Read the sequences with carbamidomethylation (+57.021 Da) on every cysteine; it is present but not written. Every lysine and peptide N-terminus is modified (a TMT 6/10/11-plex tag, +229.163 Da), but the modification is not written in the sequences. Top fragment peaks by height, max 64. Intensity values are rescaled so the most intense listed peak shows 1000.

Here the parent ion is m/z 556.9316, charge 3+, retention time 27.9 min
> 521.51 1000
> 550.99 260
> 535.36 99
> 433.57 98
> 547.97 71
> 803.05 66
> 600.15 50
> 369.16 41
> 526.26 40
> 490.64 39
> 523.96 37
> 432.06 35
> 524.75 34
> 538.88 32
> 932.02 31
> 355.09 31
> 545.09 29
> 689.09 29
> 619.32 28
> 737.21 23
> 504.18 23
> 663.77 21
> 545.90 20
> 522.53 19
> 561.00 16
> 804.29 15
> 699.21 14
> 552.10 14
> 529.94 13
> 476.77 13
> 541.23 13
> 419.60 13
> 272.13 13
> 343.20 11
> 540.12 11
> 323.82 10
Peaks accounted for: b_4^2+ at 369.16; y_3 at 432.06; b_5^2+ at 433.57; b_6^2+ at 490.64; y_8^2+ at 535.36; parent-H2O^3+ at 550.99; b_3 at 600.15; b_8^2+ at 619.32; y_10^2+ at 663.77; y_5 at 689.09; b_4 at 737.21; y_6 at 803.05
Rank 1: LPCHENQECPR (prob. 99%)
Molecular formula: C65[13C]4H110N21[15N]O22S2; Theoretical neutral mass: 1667.7711 Da; Mass error: +1.1 ppm; Explained intensity: 34%; Bonds covered: 6 of 10; Source protein: Isoform C of Fibulin-1 (Fbln1, Q08879-2); Protein positions: 573-583; Species: Mus musculus; Precursor neutral mass: 1667.773 Da

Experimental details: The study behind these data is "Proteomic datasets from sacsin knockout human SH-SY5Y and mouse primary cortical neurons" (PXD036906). The sample was sourced from Mus musculus. Proteolytic enzyme: trypsin. Fragmentation by CID. Fragments were measured at unit resolution, so match them within 0.5 m/z.